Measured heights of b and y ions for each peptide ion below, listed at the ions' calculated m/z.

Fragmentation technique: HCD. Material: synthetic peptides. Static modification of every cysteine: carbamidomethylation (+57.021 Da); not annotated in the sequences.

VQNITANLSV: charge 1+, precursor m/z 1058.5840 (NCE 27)
228.134 <220> [b2] 342.177 <320> [b3] 432.245 <30> [y4] 455.261 <270> [b4]
556.309 <180> [b5] 604.330 <160> [y6] 627.346 <440> [b6] 717.414 <40> [y7]
741.389 <320> [b7] 831.457 <60> [y8] 854.473 <999> [b8] 941.505 <190> [b9]

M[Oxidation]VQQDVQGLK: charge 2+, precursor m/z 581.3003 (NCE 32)
147.113 <280> [y1] 247.111 <400> [b2] 260.197 <90> [y2] 317.218 <559> [y3]
375.170 <360> [b3] 445.277 <360> [y4] 458.248 <50> [y8^2+] 503.228 <40> [b4]
544.345 <400> [y5] 618.255 <80> [b5] 659.372 <509> [y6] 717.324 <40> [b6]
787.431 <689> [y7] 902.404 <30> [b8] 915.489 <999> [y8] 1014.558 <160> [y9]

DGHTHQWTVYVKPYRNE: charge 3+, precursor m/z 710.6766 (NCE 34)
148.060 <230> [y1] 310.115 <120> [b3] 338.644 <40> [b6^2+] 339.664 <60> [y5^2+]
403.711 <100> [y6^2+] 411.162 <80> [b4] 418.204 <40> [y3] 431.683 <60> [b7^2+]
482.207 <210> [b8^2+] 531.741 <90> [b9^2+] 534.777 <50> [y8^2+] 548.221 <60> [b5]
581.268 <60> [y4] 584.311 <20> [y9^2+] 613.273 <30> [b10^2+] 676.280 <120> [b6]
678.321 <999> [y5] 727.875 <30> [y11^2+] 806.416 <290> [y6] 860.434 <40> [y13^2+]
862.359 <40> [b7] 905.484 <180> [y7] 910.958 <30> [y14^2+] 963.407 <30> [b8]
1062.475 <60> [b9] 1068.547 <150> [y8] 1167.616 <40> [y9] 1225.538 <30> [b10]
1268.663 <30> [y10]

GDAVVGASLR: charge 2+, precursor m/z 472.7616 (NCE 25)
173.056 <30> [b2] 175.119 <20> [y1] 244.093 <380> [b3] 301.685 <30> [y6^2+]
343.161 <350> [b4] 351.219 <20> [y7^2+] 375.235 <50> [y3] 386.737 <10> [y8^2+]
442.230 <120> [b5] 446.272 <70> [y4] 499.251 <10> [b6] 503.294 <829> [y5]
602.362 <999> [y6] 701.430 <110> [y7] 772.468 <30> [y8]

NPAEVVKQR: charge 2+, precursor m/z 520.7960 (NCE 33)
175.119 <90> [y1] 212.103 <270> [b2] 283.140 <130> [b3] 303.178 <120> [y2]
315.208 <20> [y5^2+] 379.730 <30> [y6^2+] 412.183 <150> [b4] 415.248 <170> [y7^2+]
431.272 <170> [y3] 463.775 <999> [y8^2+] 511.251 <70> [b5] 530.341 <310> [y4]
610.320 <30> [b6] 629.409 <460> [y5] 758.452 <599> [y6] 829.489 <420> [y7]
866.473 <10> [b8] 926.542 <50> [y8]

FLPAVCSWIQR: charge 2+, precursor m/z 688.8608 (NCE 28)
175.119 <20> [y1] 261.160 <50> [b2] 303.178 <20> [y2] 416.262 <10> [y3]
429.250 <10> [b4] 474.740 <10> [y7^2+] 528.318 <10> [b5] 558.785 <999> [y9^2+]
602.341 <20> [y4] 615.327 <10> [y10^2+] 689.373 <100> [y5] 849.404 <130> [y6]
948.472 <90> [y7] 1019.509 <50> [y8] 1116.562 <190> [y9]

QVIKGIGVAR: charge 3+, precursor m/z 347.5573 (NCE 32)
173.116 <20> [y3^2+] 175.119 <220> [y1] 228.134 <40> [b2] 246.156 <350> [y2]
345.224 <120> [y3] 350.727 <120> [y7^2+] 402.246 <999> [y4] 407.269 <20> [y8^2+]
515.330 <80> [y5] 526.335 <20> [b5] 572.352 <470> [y6] 700.446 <100> [y7]

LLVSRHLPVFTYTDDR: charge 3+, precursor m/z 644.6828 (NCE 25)
175.119 <110> [y1] 227.175 <220> [b2] 290.146 <430> [y2] 326.244 <20> [b3]
335.146 <20> [y5^2+] 353.722 <140> [b6^2+] 385.669 <30> [y6^2+] 405.173 <40> [y3]
410.264 <559> [b7^2+] 458.790 <240> [b8^2+] 459.204 <50> [y7^2+] 506.221 <200> [y4]
508.324 <689> [b9^2+] 557.264 <999> [y9^2+] 569.377 <40> [b5] 581.858 <340> [b10^2+]
613.806 <110> [y10^2+] 632.382 <180> [b11^2+] 669.284 <340> [y5] 682.336 <10> [y11^2+]
706.436 <300> [b6] 713.914 <50> [b12^2+] 760.386 <20> [y12^2+] 764.438 <20> [b13^2+]
770.332 <450> [y6] 803.902 <190> [y13^2+] 819.520 <849> [b7] 821.951 <270> [b14^2+]
853.436 <619> [y14^2+] 879.465 <50> [b15^2+] 909.979 <70> [y15^2+] 917.400 <569> [y7]
1015.641 <50> [b9] 1016.468 <100> [y8] 1113.521 <310> [y9] 1162.709 <30> [b10]